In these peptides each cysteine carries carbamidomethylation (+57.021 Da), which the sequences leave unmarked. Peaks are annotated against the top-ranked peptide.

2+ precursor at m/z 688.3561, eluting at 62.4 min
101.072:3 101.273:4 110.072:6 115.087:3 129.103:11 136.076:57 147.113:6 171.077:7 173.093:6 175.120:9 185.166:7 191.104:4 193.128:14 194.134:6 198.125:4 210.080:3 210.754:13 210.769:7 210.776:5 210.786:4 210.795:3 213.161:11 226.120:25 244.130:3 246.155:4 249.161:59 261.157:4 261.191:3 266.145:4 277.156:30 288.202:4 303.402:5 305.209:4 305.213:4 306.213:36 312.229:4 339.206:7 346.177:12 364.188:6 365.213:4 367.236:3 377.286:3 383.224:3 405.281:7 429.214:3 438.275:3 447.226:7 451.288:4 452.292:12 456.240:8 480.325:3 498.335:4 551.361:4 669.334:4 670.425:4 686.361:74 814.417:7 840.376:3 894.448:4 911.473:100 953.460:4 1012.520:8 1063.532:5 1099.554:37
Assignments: y1 +R (175.12); y6 (686.36); y7 +Q (814.42); y8 +P (911.47); y8 2+ (456.24); y9 +T (1012.52); y10 +S (1099.55); b2 +YL (277.16); b3 +S (364.19); y6-NH3 (669.33); y8-NH3 (894.45); b3-H2O (346.18); b4-H2O (447.23); a2 (249.16); internal PQ-CO (198.13); internal PQ (226.12); immonium Q (101.07); immonium Y (136.08)
Interpretation: YLSTPQPSNNVR - 99%
Modifications: none; Cleavages seen: 6 of 11; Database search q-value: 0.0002; From protein: GM14617p (Mccc1, Q9V9T5); Residues: 383-394; Protein's organism: Drosophila melanogaster; Observed mass: 1374.698 Da; Stretches of unproven order: Y1-L2, P7-V11

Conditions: Sampled organism(s): Drosophila melanogaster. The digestion used trypsin. Acquired with HCD fragmentation.